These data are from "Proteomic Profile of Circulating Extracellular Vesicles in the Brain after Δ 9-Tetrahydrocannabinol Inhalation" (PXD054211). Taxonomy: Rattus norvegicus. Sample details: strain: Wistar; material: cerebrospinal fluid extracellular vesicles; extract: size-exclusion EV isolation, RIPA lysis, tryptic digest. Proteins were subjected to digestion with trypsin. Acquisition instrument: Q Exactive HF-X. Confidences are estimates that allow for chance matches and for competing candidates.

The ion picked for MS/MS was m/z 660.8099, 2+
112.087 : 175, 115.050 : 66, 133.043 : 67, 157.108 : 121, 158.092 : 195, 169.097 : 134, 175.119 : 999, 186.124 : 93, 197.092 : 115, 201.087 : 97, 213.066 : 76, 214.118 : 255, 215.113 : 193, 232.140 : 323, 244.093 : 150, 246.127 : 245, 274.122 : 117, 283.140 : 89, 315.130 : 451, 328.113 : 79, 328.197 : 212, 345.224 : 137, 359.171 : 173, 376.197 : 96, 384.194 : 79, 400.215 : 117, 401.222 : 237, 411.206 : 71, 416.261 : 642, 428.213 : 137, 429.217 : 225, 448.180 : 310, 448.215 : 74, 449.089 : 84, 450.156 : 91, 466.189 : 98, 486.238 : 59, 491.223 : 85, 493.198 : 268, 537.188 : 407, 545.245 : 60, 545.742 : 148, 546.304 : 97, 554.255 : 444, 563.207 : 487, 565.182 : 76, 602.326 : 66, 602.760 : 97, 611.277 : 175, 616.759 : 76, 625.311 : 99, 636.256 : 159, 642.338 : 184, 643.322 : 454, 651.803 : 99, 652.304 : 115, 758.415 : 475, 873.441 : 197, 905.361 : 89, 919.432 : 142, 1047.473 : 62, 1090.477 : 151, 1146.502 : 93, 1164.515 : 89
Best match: VNPDDVGGEALGR and a sodium ion in place of a proton (+21.982 Da), position not fixed by the fragments - 0.90
Fragment assignments: immonium R-NH3 112.087 | GG internal 115.050 | y1-H2O 157.108 | y1-NH3 158.092 | y1 175.119 | a2 186.124 | b2-NH3 197.092 | EA internal 201.087 | b2 214.118 | y2-NH3 215.113 | y2 232.140 | GGE internal 244.093 | GGEA internal 315.130 | y3-NH3 328.197 | y3 345.224 | y4 416.261 | b4 448.180 | y11-H2O++ 545.245 | y11-NH3++ 545.742 | y11++ 554.255 | b5 563.207 | y6 602.326 | y12-NH3++ 602.760 | y12++ 611.277 | p-H2O++ 651.803 | p-NH3++ 652.304 | y8 758.415 | y9 873.441 | b9 905.361 | y11-NH3 1090.477 | b12 1146.502